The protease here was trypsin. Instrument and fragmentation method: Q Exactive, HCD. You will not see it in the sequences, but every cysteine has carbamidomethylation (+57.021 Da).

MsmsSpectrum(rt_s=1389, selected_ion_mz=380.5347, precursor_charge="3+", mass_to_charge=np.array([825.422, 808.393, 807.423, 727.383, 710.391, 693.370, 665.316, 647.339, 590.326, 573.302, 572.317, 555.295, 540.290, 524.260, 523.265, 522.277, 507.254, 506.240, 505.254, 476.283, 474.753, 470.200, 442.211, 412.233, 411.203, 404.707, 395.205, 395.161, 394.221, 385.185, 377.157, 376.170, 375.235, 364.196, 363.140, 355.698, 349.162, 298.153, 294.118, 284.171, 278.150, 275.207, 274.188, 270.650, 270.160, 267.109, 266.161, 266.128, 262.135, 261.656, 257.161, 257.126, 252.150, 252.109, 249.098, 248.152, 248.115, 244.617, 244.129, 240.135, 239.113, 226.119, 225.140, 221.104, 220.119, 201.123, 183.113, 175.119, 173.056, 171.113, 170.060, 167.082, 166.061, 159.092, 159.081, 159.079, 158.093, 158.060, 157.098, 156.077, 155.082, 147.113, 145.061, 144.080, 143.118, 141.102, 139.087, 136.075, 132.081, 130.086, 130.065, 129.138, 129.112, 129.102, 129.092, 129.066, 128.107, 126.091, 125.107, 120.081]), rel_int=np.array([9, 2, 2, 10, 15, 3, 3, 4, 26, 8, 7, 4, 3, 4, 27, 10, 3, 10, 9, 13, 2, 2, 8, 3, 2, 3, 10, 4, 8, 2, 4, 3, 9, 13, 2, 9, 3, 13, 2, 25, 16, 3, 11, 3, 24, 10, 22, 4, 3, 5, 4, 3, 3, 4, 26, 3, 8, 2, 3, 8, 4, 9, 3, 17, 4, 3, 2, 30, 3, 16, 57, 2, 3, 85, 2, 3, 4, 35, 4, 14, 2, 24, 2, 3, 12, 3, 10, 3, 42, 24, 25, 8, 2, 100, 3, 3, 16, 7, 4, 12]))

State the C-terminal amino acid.
The residue is lysine (K).

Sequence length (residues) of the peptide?
Its length is 9 residues.

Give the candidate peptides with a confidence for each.
1. WKDGLQQHK (prob. 0.90)

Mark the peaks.
y1-18 = 129.10; y1-17 = 130.09; y1 = 147.11; b2^2+ = 158.09; W immonium = 159.09; y4-17^2+ = 262.14; y2-18 = 266.16; y4^2+ = 270.65; y2 = 284.17; b2-17 = 298.15; y6^2+ = 355.70; y3-18 = 394.22; y3-17 = 395.21; y7-17^2+ = 404.71; y3 = 412.23; b4-17 = 470.20; y4-18 = 522.28; y4-17 = 523.27; y4 = 540.29; y6-17 = 693.37; y6 = 710.39; y7-18 = 807.42; y7-17 = 808.39; y7 = 825.42

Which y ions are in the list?
y1, y2, y3, y4, y6 and y7.

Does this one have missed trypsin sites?
Yes; the enzyme missed 1, after K2.

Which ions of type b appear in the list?
b2.